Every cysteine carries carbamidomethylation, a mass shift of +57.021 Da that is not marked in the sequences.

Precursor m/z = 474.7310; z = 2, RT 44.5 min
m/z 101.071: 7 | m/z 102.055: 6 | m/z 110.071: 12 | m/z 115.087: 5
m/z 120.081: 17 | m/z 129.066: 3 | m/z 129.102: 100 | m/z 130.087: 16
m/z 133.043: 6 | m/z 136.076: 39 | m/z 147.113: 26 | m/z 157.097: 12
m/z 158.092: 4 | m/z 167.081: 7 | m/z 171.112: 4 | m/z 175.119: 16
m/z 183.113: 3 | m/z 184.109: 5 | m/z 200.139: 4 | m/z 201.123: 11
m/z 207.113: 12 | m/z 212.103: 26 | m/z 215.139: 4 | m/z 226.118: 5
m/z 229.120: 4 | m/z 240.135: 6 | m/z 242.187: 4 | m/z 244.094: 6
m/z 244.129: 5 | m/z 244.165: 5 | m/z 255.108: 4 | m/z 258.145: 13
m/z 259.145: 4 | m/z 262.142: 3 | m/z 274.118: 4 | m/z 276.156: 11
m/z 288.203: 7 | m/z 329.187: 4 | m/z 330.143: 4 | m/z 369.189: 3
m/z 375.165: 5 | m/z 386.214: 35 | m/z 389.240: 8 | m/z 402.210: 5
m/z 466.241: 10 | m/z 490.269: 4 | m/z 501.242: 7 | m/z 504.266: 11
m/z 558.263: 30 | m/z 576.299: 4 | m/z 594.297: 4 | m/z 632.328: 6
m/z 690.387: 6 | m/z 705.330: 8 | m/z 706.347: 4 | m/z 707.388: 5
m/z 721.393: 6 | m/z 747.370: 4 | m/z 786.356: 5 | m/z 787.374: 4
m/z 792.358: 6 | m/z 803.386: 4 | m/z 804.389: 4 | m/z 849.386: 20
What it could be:
  VGSFGDGPGR, secure, 99%
Modifications: none
Elemental formula: C40H61N13O14
Monoisotopic mass: 947.4461 Da
Error: +1.4 ppm
Share of listed intensity explained: 46%
Bonds covered: 7 of 9
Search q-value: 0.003
Neutral mass: 947.447 Da
Residues whose order the peaks leave open: G7-G9
Fragment matches: [(120.081, "imm(F)"), (129.102, "a2"), (157.097, "b2"), (158.092, "y1-NH3"), (175.119, "y1"), (212.103, "int. GPG"), (226.118, "b3-H2O"), (244.129, "b3"), (369.189, "y4-NH3"), (386.214, "y4"), (501.242, "y5"), (558.263, "y6"), (705.330, "y7"), (792.358, "y8"), (849.386, "y9")]

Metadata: The sample is from Dreissena rostriformis bugensis. Experimental condition: material: digestive gland. For digestion, trypsin was used. Instrument = Q Exactive HF-X.